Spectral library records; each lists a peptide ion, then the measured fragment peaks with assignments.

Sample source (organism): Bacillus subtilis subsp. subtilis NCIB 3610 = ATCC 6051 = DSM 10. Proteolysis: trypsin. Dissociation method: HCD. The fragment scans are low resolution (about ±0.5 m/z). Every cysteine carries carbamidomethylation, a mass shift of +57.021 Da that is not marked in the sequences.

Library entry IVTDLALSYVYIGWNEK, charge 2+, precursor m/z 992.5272
213.2; 340 [b_2]
217.1; 92
244.1; 112
258.2; 90
263.1; 86
276.2; 102 [y_2]
298.2; 165
300.1; 135
315.1; 88
316.1; 117
330.2; 307
345.2; 109
373.2; 222
383.2; 144
390.2; 298 [y_3]
391.2; 119
401.1; 389 [a_4]
402.2; 96
413.2; 87
429.2; 323 [b_4]
430.2; 113 [b_4 M+1]
443.2; 106
444.1; 335
470.1; 97
471.2; 93
486.2; 87
487.2; 127
488.1; 92
496.3; 121
497.2; 91
498.2; 88
500.2; 251
501.2; 101
502.2; 103
506.2; 161
514.2; 325 [a_5]
515.3; 150
542.2; 117 [b_5]
543.2; 139
559.3; 150
576.1; 186 [y_4]
577.2; 147
595.2; 105 [b_6-H2O]
613.2; 250 [b_6]
614.3; 156
633.2; 707 [y_5]
634.2; 354 [y_5 M+1]
649.2; 145
676.2; 103
720.2; 148
746.3; 247 [y_6]
747.5; 218
764.4; 105
833.3; 125
835.3; 85
909.4; 337 [y_7]
910.4; 305
946.5; 93
1008.5; 198 [y_8]
1009.5; 156 [y_8 M+1]
1092.5; 999
1163.6; 343
1171.5; 130 [y_9]
1172.5; 251
How sure: very strong

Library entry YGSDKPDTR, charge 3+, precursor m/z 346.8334
201.2; 60
209.2; 43
213.2; 30
216.1; 102
217.1; 19
221.0; 35 [b_2]
225.1; 18
226.2; 175
227.2; 32
227.8; 25
232.2; 53
234.2; 597
242.1; 39
244.4; 193 [y_4++ or y_6+++]
256.2; 52
258.2; 22
259.2; 42
260.2; 24
266.1; 30
272.1; 26
275.4; 21
276.2; 999 [y_2]
277.2; 103
284.2; 36
286.7; 27
289.2; 24
291.6; 21
295.0; 24
300.0; 29
305.2; 25
306.1; 21
308.7; 96 [y_5++]
312.2; 24
313.3; 54
329.2; 123
330.2; 28
331.1; 23
337.4; 20
338.3; 36
341.2; 28
352.2; 23
366.2; 23
370.1; 48
371.1; 18
391.2; 67 [y_3]
400.8; 23
409.8; 81 [y_7++]
411.6; 21
420.2; 18
429.3; 80 [y_8-H2O++]
438.4; 209 [y_8++]
454.2; 22
471.2; 29
488.2; 560 [y_4]
489.2; 125 [y_4 M+1]
511.2; 56
565.2; 19
582.2; 33
600.1; 105
601.2; 30
616.2; 71
617.3; 20
731.3; 37 [y_6]
732.4; 19 [y_6 M+1]
How sure: very strong

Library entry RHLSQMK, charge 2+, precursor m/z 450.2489
203.2; 19
230.2; 73
231.2; 121
248.1; 90
258.2; 84
259.1; 42
260.2; 15
275.1; 44
276.1; 74 [b_2-H2O]
277.1; 20
278.2; 50 [y_2]
284.0; 13
287.2; 12
288.5; 15
294.2; 27 [b_2]
297.8; 17
302.8; 59
305.2; 81
311.8; 67
322.2; 52
344.2; 16
345.2; 28
348.6; 14
357.8; 85
371.1; 14
372.2; 94 [y_6++]
373.1; 59
374.1; 13
379.1; 14
388.2; 25 [y_3-H2O]
389.2; 16
390.2; 18
391.1; 37
396.1; 18
398.1; 23
406.2; 16
407.2; 28 [b_3]
408.2; 19
414.2; 35
415.2; 473
416.1; 197
418.2; 13
428.4; 14
432.2; 999
433.2; 436
434.0; 15
441.7; 100
476.2; 19
493.2; 30 [y_4]
494.2; 37 [b_4]
594.3; 24 [a_5]
605.3; 16
606.3; 18
617.3; 14
622.2; 100 [b_5]
623.2; 30 [b_5 M+1]
648.1; 17
649.1; 15
714.2; 21
725.3; 47
726.3; 18
753.3; 58 [b_6]
754.3; 23 [b_6 M+1]
771.1; 18
How sure: very strong